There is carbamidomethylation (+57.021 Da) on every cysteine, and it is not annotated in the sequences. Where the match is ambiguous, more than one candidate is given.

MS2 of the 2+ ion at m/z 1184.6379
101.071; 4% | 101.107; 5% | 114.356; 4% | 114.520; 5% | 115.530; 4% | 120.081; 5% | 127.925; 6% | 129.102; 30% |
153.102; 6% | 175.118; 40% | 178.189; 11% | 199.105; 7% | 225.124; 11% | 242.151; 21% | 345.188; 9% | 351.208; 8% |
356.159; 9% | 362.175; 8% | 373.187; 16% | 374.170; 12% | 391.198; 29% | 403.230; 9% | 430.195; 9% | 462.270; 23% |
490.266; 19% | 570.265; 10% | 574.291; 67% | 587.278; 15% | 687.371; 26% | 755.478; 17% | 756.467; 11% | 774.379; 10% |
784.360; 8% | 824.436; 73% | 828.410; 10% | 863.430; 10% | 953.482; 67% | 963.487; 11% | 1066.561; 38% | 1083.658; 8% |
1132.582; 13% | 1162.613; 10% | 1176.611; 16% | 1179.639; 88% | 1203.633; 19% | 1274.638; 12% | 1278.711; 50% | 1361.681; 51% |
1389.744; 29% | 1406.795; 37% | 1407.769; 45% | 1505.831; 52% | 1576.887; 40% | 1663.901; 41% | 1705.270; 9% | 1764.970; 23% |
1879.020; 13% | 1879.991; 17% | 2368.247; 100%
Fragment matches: 101.071 -> Imm-Q | 101.107 -> a1 | 120.081 -> Imm-F | 175.118 -> y1 | 373.187 -> b3-H2O | 374.170 -> b3-NH3 | 391.198 -> b3 | 403.230 -> y3 | 430.195 -> internal-DVNT | 462.270 -> a4 | 490.266 -> b4 | 574.291 -> y5 | 587.278 -> b5-NH3 | 687.371 -> y6 | 774.379 -> b7-H2O | 824.436 -> y7 | 863.430 -> b8 | 953.482 -> y8 | 1066.561 -> y9 | 1162.613 -> y10-NH3 | 1179.639 -> y10 | 1278.711 -> y11 | 1389.744 -> y12-NH3 | 1406.795 -> y12 | 1505.831 -> y13 | 1576.887 -> y14 | 1663.901 -> y15 | 1764.970 -> y16 | 1879.020 -> y17 | 2368.247 -> prec
Top hit: KFDVNTSAVQVLIEHIGNLDR
Assignment confidence: firm, 99%
Mods: none
Elemental formula: C104H170N30O33
Monoisotopic mass: 2367.2547 Da
Precursor mass error: +2.8 ppm
Bond coverage: 16 of 20
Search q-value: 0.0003
Order not fixed by the main ion series: K1-D3, G17-N18, L19-D20

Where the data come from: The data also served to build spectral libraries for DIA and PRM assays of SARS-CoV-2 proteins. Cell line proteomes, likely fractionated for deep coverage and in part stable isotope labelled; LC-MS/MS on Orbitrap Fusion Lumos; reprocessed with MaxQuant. The proteins were cleaved with trypsin. MS used: Orbitrap Fusion Lumos.